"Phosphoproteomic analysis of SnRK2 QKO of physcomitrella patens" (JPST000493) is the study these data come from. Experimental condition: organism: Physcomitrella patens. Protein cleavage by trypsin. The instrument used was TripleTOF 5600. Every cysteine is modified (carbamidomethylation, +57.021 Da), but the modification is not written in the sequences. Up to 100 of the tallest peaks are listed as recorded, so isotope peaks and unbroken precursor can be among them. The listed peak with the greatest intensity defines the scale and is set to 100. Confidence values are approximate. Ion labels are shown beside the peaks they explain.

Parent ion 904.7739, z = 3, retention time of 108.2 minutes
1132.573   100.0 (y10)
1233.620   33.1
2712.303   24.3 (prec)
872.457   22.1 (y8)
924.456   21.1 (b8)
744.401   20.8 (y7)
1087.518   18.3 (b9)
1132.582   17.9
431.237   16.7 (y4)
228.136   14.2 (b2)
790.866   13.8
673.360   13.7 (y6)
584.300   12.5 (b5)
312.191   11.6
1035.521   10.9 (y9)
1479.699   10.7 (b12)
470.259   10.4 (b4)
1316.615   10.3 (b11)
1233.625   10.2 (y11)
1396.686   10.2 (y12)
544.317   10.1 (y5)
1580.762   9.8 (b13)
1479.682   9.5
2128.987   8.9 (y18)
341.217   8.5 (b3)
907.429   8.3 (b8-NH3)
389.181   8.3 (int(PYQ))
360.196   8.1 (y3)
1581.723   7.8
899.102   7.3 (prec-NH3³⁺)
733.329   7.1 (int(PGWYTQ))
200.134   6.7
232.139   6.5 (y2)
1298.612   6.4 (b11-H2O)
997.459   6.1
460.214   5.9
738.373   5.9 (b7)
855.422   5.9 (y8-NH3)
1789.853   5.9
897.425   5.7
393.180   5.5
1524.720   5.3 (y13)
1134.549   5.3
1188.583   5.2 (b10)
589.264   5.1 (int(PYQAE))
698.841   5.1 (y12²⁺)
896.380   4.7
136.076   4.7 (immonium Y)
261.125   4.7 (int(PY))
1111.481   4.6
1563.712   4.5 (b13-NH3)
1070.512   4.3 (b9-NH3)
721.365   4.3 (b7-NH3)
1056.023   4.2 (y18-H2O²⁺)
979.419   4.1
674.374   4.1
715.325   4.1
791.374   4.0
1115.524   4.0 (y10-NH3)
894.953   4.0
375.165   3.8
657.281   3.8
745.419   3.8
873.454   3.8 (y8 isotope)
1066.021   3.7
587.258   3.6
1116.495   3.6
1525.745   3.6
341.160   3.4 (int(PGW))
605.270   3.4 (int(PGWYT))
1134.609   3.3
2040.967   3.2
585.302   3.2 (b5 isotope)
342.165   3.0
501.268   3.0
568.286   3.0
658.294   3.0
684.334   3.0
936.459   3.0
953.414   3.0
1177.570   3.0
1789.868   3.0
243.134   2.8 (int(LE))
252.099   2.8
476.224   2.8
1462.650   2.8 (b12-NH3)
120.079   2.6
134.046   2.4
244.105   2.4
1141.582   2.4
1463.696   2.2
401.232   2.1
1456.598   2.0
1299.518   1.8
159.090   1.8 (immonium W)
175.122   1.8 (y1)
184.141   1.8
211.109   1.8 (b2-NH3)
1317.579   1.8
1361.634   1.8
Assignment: NILENPGWYTQYTPYQAEIAQGR
Confidence: firm, 99%
Runners-up: none
Calculated mass: 2711.2980 Da; Share of listed intensity explained: 67%